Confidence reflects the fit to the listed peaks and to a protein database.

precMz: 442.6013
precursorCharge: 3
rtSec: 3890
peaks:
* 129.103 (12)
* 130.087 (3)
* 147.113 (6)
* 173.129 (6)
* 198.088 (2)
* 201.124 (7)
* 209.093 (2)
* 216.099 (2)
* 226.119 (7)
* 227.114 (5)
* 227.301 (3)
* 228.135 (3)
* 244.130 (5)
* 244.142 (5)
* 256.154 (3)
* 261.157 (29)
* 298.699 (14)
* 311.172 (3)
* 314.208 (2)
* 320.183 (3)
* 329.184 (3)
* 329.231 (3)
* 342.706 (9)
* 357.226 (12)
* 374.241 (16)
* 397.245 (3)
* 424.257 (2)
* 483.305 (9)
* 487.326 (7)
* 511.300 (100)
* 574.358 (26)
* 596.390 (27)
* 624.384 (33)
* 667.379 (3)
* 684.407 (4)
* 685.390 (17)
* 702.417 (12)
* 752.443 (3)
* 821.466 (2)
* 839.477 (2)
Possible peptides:
#1 SRIPGIQSLINK (almost certain)
Modifications: none
Precursor mass error: -0.5 ppm
Matched intensity: 91%
Backbone bonds with an ion: 9 of 11
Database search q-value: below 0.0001
Matched peaks: 147.11 y1, 261.16 y2, 374.24 y3, 487.33 y4, 574.36 y5, 702.42 y6, 244.14 b2, 357.23 b3, 511.30 b5, 256.15 b5(2+), 624.38 b6, 752.44 b7, 839.48 b8, 129.10 y1-H2O, 130.09 y1-NH3, 244.13 y2-NH3, 684.41 y6-H2O, 685.39 y6-NH3, 342.71 y6-H2O(2+), 227.11 b2-NH3, 821.47 b8-H2O, 329.23 a3, 483.31 a5, 596.39 a6, 173.13 int(SL-CO), 198.09 int(QS-H2O), 201.12 int(SL), 216.10 int(QS), 228.14 int(IN), 311.17 int(IQS-H2O), 314.21 int(SLI), 329.18 int(IQS)

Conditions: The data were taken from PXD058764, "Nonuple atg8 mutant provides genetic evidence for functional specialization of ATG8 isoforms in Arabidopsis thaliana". Origin (species): Arabidopsis thaliana. Sample conditions: strain: Col-0; material: seedlings, 7-day-old; extract: streptavidin pull-down of biotinylated proteins, on-bead trypsin digest. The digesting enzyme was trypsin. The fragmentation method was HCD, and the measurements were made on Orbitrap Exploris 480.